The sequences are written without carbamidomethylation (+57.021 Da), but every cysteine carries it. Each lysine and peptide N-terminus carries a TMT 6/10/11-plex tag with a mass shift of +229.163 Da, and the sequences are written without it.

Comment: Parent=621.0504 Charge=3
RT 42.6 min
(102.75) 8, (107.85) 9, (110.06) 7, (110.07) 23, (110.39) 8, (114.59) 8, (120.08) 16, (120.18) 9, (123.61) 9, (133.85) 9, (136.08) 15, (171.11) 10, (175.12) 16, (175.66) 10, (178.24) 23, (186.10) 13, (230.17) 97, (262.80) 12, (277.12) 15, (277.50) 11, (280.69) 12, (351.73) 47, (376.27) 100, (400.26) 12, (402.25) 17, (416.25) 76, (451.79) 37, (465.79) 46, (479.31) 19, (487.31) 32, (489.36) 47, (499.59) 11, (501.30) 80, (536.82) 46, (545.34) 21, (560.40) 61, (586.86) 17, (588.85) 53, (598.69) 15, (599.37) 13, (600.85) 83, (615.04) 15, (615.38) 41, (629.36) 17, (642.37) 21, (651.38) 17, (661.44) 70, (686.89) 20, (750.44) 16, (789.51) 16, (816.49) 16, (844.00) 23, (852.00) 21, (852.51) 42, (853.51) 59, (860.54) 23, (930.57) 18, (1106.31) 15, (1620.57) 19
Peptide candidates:
  KDEVAAQTALK | high
Theoretical neutral mass: 1860.1289 Da
Precursor error: +0.3 ppm
Bonds covered: 9 of 10
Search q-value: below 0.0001
Source protein: Solute carrier family 2, facilitated glucose transporter member 5 (SLC2A5, A0ABI8AH86)
Position in protein: 224-234
Measured neutral mass: 1860.129 Da
Stretches of unproven order: K1-D2
Ion assignments: y1 = 376.27 | whole tag = 230.17 | b7^2 = 600.85 | b5^2 = 501.30 | b3^2 = 416.25 | y4 = 661.44 | y3 = 560.40 | y2 = 489.36 | b2^2 = 351.73 | b6^2 = 536.82 | b4^2 = 465.79 | p-NH3^3 = 615.38 | y6 = 860.54 | b8-H2O^2 = 642.37 | b9^2 = 686.89 | b4 = 930.57 | b8^2 = 651.38 | y5 = 789.51 | p-H2O^3 = 615.04

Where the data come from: The material is from Felis catus. Conditions of this sample: material: kidney cortex. The peptides come from proteins digested with trypsin. The mass spectrometer was Orbitrap Fusion Lumos.